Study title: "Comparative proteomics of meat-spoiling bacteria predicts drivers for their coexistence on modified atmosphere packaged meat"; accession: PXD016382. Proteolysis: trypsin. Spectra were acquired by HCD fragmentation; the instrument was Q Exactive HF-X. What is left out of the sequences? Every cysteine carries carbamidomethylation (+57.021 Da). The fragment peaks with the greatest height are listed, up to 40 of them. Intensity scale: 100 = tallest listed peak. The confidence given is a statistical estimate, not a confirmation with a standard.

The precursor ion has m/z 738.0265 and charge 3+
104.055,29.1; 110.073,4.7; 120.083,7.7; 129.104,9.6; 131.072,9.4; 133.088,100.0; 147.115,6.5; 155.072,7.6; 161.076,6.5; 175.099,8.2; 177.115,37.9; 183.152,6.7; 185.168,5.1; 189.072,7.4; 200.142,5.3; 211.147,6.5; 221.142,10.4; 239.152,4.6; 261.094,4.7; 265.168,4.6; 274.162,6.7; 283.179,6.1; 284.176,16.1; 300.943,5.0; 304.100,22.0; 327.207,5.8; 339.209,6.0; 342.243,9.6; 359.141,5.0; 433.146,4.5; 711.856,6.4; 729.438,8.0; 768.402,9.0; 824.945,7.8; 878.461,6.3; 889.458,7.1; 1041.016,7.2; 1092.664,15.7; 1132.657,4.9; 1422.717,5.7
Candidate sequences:
- MGDMELIVDEFEKLYDHK | firm
Chemical formula: C98H150N22O32S2
Theoretical neutral mass: 2211.0228 Da
Intensity explained: 35%
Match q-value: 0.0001
From protein: ATP synthase subunit delta (atpH, A0A2R7ZYI1)
Species: Carnobacterium divergens
Fragment ions: [(104.055, "imm. M"), (110.073, "imm. H"), (120.083, "imm. F"), (129.104, "y1-H2O"), (147.115, "y1"), (161.076, "a2"), (189.072, "b2"), (284.176, "y2"), (304.100, "b3"), (433.146, "int(GDME)"), (711.856, "y11++"), (768.402, "y12++"), (824.945, "y13++"), (889.458, "y14++"), (1041.016, "y17++"), (1422.717, "y11")]